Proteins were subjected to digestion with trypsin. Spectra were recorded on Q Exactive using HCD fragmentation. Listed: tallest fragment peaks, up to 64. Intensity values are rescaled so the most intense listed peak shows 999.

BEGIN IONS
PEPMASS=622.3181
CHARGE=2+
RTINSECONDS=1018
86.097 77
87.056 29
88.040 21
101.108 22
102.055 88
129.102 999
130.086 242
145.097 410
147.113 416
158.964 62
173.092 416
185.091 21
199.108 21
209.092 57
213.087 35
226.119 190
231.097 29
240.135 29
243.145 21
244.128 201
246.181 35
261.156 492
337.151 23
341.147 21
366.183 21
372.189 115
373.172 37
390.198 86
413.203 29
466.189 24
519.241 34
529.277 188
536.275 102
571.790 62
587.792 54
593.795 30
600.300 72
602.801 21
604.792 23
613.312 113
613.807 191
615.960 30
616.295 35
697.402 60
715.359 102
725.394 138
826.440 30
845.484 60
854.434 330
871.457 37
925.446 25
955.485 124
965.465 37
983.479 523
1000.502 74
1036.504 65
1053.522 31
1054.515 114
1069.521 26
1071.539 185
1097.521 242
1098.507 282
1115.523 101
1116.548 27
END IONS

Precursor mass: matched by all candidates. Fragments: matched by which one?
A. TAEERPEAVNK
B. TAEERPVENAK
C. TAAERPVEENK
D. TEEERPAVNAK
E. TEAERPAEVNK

Option C. Matched b and y ions: 8 for A, 6 for B, 18 for C, 4 for D and 6 for E.

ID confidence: 99%
Explained peaks: imm. N (87.056); imm. K (101.108); imm. E (102.055); y1-H2O (129.102); y1-NH3 (130.086); a2 (145.097); y1 (147.113); b2 (173.092); b3-H2O (226.119); y2-H2O (243.145); b3 (244.128); y2 (261.156); y3-H2O (372.189); b4 (373.172); y3 (390.198); y4 (519.241); b5 (529.277); y9++ (536.275); y10++ (571.790); y5-H2O (600.300); prec-H2O++ (613.312); prec-NH3++ (613.807); a7 (697.402); y6 (715.359); b7 (725.394); a8 (826.440); b8 (854.434); y7 (871.457); a9 (955.485); b9-H2O (965.465); b9 (983.479); y8 (1000.502); y9-H2O (1053.522); y9-NH3 (1054.515); a10 (1069.521); y9 (1071.539); b10 (1097.521)